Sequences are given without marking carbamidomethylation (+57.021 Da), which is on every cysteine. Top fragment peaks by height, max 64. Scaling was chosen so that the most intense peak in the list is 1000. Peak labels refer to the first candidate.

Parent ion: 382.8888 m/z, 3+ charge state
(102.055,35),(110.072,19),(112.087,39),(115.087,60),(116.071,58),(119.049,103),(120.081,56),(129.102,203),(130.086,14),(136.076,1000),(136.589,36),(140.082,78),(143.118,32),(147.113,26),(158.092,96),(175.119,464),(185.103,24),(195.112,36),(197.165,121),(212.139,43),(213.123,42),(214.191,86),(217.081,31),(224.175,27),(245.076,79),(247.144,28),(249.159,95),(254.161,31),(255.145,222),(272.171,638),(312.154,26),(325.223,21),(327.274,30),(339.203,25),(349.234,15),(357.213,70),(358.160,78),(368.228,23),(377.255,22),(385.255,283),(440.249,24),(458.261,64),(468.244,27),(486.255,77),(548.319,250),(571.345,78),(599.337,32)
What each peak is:
175.119 y1
272.171 y2
136.589 y2(2+)
385.255 y3
548.319 y4
357.213 b3
486.255 b4
599.337 b5
158.092 y1-17
254.161 y2-18
255.145 y2-17
368.228 y3-17
224.175 b2-18
339.203 b3-18
468.244 b4-18
214.191 a2
458.261 a4
571.345 a5
217.081 int DE-28
245.076 int DE
358.160 int IDE
102.055 imm. E
112.087 imm. R-17
136.076 imm. Y
Sequences that fit:
  KIDELYLPR, 99%
Modifications: none
Bonds covered: 6 of 8
Source protein: Serine protease inhibitor A3M (Serpina3m, Q63556)
Position in protein: 298-306
Observed mass: 1145.645 Da
Order not fixed by the main ion series: K1-D3

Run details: Sample: Rattus norvegicus. Sample conditions: method: nanoLC-MS/MS, data-dependent acquisition, label-free. Protein cleavage by trypsin.